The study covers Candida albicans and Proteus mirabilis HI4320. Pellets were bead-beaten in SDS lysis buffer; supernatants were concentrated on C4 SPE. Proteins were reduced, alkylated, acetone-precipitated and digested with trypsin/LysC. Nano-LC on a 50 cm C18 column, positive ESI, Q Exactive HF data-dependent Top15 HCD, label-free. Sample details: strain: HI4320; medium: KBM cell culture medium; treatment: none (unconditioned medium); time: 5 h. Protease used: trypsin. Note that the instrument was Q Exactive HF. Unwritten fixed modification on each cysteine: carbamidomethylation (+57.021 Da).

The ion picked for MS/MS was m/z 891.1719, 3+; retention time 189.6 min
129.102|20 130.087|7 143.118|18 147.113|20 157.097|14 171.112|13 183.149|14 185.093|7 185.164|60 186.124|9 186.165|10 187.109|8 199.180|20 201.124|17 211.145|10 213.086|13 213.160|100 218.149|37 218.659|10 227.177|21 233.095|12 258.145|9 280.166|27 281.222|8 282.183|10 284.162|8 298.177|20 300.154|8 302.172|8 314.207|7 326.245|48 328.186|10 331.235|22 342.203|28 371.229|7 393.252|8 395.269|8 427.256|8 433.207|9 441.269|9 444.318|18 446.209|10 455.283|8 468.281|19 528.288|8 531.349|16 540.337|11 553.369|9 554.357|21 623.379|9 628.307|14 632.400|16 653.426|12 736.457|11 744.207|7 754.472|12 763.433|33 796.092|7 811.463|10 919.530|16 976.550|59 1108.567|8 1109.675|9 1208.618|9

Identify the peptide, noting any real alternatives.
VLLLDVTPLSLGIETMGGVMTSLIAK
Chance of being right: 99%

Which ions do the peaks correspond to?
- 213.160: b2+
- 185.164: a2+
- 976.550: y10+
- 326.245: b3+
- 218.149: y2+
- 763.433: y7+
- 342.203: int LLD
- 280.166: int VTP-H2O
- 331.235: y3+
- 554.357: b5+
- 227.177: int LL
- 129.102: y1-H2O+
- 147.113: y1+
- 199.180: int LL-CO
- 298.177: int VTP
- 468.281: int PLSLG
- 444.318: y4+
- 143.118: int LG-CO
- 201.124: y2-NH3+
- 919.530: y9+
- 531.349: y5+
- 632.400: y6+
- 183.149: int PL-CO
- 157.097: int GV
- 171.112: int LG
- 754.472: b7+
- 233.095: int TM
- 653.426: b6+
- 736.457: b7-H2O+
- 211.145: int PL
- 328.186: int LDV
- 258.145: int SLG
- 441.269: int LLDV
- 284.162: int TSL-H2O
- 455.283: int LLLD
- 302.172: int TSL
- 300.154: int GIE
- 314.207: y3-NH3+
- 130.087: y1-NH3+
- 371.229: int LSLG

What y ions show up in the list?
y1, y2, y3, y4, y5, y6, y7, y9 and y10.

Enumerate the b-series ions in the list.
b2, b3, b5, b6 and b7.